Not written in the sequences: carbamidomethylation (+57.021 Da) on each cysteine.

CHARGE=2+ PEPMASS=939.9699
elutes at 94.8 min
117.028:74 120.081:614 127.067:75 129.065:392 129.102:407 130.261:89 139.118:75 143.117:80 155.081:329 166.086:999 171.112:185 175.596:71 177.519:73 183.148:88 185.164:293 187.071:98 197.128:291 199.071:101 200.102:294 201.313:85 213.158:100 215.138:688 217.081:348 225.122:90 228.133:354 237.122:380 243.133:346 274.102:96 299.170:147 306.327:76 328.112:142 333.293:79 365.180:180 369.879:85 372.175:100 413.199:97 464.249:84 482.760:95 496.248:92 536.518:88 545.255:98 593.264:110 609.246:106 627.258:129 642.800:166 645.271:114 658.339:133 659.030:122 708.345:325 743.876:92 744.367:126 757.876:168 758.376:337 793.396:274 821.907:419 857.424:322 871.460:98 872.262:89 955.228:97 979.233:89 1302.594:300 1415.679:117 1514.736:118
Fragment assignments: 120.081 imm(F), 129.065 int. AG, 143.117 int. GL-CO, 166.086 y1+, 171.112 int. GL, 185.164 int. VL-CO, 187.071 int. EG, 199.071 int. ES-H2O, 200.102 int. AGA, 213.158 int. VL, 215.138 a2+, 217.081 int. ES, 225.122 b2-H2O+, 228.133 int. VAG, 237.122 y2+, 243.133 b2+, 274.102 int. SEG, 299.170 int. VAGA, 365.180 y4+, 372.175 b3+, 464.249 y5+, 593.264 b11-H2O++, 627.258 b6-H2O+, 642.800 b12-H2O++, 645.271 b6+, 708.345 b13++, 757.876 b14++, 793.396 b15++, 821.907 b16++, 857.424 b17++, 1302.594 b12+, 1415.679 b13+, 1514.736 b14+
Peptide candidates:
1. EIESEGLKDDSVLVAGAF	0.99
Precursor error: -0.3 ppm | Matched intensity: 69% | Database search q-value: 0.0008 | Taxon: Brugia malayi | Neutral mass: 1877.925 Da | Peptide ends: one end was not made by the enzyme | Residues whose order the peaks leave open: E1-I2, S4-G6, L7-V12

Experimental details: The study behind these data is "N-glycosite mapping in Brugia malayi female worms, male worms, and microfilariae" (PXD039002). The biological source of the sample is Brugia malayi. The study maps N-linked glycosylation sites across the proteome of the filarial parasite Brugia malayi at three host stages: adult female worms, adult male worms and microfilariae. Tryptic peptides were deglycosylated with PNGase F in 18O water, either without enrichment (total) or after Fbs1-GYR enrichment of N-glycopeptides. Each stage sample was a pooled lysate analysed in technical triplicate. Experimental condition: material: whole worms; time: adult female; treatment: PNGase F deglycosylation in 18O water; extract: total tryptic peptides (no enrichment). Proteins were proteolysed with trypsin. Instrument: Q Exactive, HCD.